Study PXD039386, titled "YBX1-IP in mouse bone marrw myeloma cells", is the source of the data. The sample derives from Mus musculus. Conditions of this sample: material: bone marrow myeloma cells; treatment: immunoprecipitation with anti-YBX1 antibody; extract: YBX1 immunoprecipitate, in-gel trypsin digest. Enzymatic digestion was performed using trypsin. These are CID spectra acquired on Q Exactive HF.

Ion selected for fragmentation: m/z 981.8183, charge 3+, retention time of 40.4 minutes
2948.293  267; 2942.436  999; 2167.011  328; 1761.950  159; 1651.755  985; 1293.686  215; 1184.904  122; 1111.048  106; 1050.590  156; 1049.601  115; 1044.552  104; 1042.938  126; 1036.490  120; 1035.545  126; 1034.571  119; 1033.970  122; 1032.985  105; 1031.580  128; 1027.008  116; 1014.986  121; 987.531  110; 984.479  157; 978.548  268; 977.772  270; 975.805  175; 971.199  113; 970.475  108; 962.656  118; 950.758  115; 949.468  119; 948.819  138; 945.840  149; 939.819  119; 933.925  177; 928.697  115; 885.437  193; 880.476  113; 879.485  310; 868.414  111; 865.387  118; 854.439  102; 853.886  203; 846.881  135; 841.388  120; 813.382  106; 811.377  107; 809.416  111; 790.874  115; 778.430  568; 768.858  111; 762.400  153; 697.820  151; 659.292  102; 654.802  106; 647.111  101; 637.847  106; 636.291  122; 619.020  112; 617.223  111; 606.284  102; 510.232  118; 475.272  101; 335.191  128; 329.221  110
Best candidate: DVH(+57.02)AASSPGTGGAAASWAGWAVTGVSSLTSK (prob. 20%) or (+57.02)-DVHAASSPGTGGAAASWAGWAVTGVSSLTSK (prob. 5%)
Fragment matches for the first candidate: {"y3": 335.191, "y8": 778.430, "y9": 879.485, "y10": 978.548, "y11": 1049.601, "y17++": 854.439, "b16++": 697.820, "b17++": 790.874, "b18": 1651.755, "b22++": 1032.985, "y11-H2O": 1031.580, "y13-H2O++": 637.847, "b11-H2O++": 510.232, "precursor-H2O+++": 975.805}